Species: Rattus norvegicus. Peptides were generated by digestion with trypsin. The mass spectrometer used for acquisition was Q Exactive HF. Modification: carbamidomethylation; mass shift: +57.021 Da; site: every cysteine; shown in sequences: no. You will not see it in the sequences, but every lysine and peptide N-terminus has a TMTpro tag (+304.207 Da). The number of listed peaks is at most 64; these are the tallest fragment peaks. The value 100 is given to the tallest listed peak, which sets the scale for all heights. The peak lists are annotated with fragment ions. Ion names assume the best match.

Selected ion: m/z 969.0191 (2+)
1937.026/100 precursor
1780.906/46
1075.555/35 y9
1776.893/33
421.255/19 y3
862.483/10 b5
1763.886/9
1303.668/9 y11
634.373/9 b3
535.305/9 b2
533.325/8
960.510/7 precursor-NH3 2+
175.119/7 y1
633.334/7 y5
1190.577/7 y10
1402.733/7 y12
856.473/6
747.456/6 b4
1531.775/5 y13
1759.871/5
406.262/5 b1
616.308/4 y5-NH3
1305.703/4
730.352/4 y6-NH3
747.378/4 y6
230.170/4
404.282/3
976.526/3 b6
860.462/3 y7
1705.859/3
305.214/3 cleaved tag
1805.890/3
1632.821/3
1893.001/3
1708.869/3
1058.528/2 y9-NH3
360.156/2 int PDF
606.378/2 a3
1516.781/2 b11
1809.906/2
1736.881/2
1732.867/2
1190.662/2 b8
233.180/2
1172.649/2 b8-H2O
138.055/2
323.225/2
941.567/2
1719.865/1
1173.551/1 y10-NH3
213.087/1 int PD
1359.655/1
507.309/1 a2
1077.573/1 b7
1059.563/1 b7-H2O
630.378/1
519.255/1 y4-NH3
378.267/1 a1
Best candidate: TEVIDNTLNPDFVR, probability 99%
Mods: only the fixed ones
Formula: C79[13C]7H138N20[15N]2O28
Precursor error: +0.5 ppm
Matched intensity: 66%
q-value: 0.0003
Neutral mass: 1936.024 Da
Order not shown by the fragments: P10-D11, F12-V13